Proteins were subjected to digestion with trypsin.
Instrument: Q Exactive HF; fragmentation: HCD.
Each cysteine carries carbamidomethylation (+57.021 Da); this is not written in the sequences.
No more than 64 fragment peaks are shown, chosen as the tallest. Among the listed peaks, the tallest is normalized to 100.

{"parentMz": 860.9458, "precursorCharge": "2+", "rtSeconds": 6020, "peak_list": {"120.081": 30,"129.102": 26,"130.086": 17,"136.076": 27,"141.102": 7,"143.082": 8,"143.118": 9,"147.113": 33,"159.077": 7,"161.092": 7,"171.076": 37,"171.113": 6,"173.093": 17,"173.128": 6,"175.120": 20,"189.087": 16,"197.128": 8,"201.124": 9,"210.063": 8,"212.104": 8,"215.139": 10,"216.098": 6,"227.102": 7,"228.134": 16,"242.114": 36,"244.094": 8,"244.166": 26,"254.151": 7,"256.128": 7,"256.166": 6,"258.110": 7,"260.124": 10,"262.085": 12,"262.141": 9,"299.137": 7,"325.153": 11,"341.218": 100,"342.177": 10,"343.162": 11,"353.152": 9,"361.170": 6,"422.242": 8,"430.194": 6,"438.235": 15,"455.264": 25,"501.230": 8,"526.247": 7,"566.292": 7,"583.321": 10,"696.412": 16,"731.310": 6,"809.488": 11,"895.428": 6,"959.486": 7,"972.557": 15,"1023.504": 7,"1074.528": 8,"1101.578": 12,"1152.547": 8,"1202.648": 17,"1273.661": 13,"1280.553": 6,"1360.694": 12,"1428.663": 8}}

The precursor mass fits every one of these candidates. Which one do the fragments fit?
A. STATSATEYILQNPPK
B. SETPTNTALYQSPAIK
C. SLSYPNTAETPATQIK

Option A: STATSATEYILQNPPK. b and y ions that find a matching peak: 15 for A, 2 for B and 2 for C.

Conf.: 99%
Peak labels: y1 at 147.113, y2 at 244.166, y3 at 341.218, y4 at 455.264, y5 at 583.321, y6 at 696.412, y7 at 809.488, y8 at 972.557, y9 at 1101.578, y10 at 1202.648, y11 at 1273.661, y12 at 1360.694, b2 at 189.087, b3 at 260.124, b4 at 361.170, y1-H2O at 129.102, y1-NH3 at 130.086, y4-NH3 at 438.235, y5-NH3 at 566.292, b2-H2O at 171.076, b3-H2O at 242.114, b4-H2O at 343.162, b5-H2O at 430.194, b6-H2O at 501.230, b8-H2O at 731.310, a2 at 161.092, internal-SA at 159.077, internal-TA at 173.093, internal-NP at 212.104, imm. Y at 136.076